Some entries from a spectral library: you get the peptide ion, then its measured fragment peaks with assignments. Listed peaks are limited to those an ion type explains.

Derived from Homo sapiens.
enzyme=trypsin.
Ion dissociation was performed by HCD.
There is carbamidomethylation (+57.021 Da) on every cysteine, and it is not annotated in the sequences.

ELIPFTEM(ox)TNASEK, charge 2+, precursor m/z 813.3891
[120.081, 17] imm. F,
[129.102, 62] y1-H2O,
[130.086, 23] y1-NH3,
[147.113, 63] y1,
[215.139, 150] a2,
[217.133, 90] internal-PF-CO,
[225.123, 55] b2-H2O,
[243.134, 549] b2,
[245.129, 62] internal-PF,
[287.135, 23] internal-TNA,
[346.175, 21] internal-PFT,
[356.218, 45] b3,
[363.190, 22] y3,
[603.787, 60] y11-CH4SO(2+),
[626.777, 103] y11-H2O(2+),
[635.785, 1000] y11(2+),
[649.319, 21] y6,
[692.326, 104] y12(2+),
[740.365, 45] y13-NH3(2+),
[796.361, 56] y7,
[925.402, 21] y8,
[926.400, 24] y8 iso1,
[1026.444, 128] y9,
[1173.504, 64] y10,
[1252.555, 18] y11-H2O,
[1270.561, 518] y11
Probability: 99%

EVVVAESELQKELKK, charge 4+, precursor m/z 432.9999
[101.071, 144] imm. Q,
[102.055, 506] a1,
[129.102, 963] y1-H2O,
[130.086, 377] y1-NH3,
[147.112, 626] y1,
[201.123, 425] a2,
[211.108, 126] b2-H2O,
[229.119, 254] b2,
[310.176, 283] b3-H2O,
[328.187, 199] b3,
[409.244, 143] b4-H2O,
[443.787, 221] y7(2+),
[499.309, 153] y8-H2O(2+),
[508.303, 85] y8(2+),
[543.308, 80] y9-NH3(2+),
[551.827, 854] y9(2+),
[607.340, 409] y10-H2O(2+),
[616.347, 459] y10(2+),
[645.426, 139] y5,
[651.866, 1000] y11(2+),
[701.398, 141] y12(2+),
[886.570, 131] y7
Probability: 99%

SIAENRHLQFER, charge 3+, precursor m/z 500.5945
[101.071, 31] imm. Q,
[110.072, 88] imm. H,
[120.081, 212] imm. F,
[157.134, 60] internal-IA-CO,
[173.129, 890] a2,
[175.119, 109] y1,
[185.129, 47] internal-IA,
[201.124, 139] b2,
[242.150, 42] internal-LQ,
[272.161, 23] b3,
[433.890, 40] y10(3+),
[451.230, 37] y3,
[471.232, 25] internal-AENR,
[471.584, 36] y11(3+),
[541.780, 26] y8-NH3(2+),
[550.294, 159] y8(2+),
[579.289, 52] y4,
[606.303, 30] y9-NH3(2+),
[614.813, 121] y9(2+),
[641.819, 104] y10-NH3(2+),
[650.332, 1000] y10(2+),
[692.374, 46] y5,
[706.875, 31] y11(2+),
[808.405, 22] b7,
[829.433, 36] y6
Probability: 99%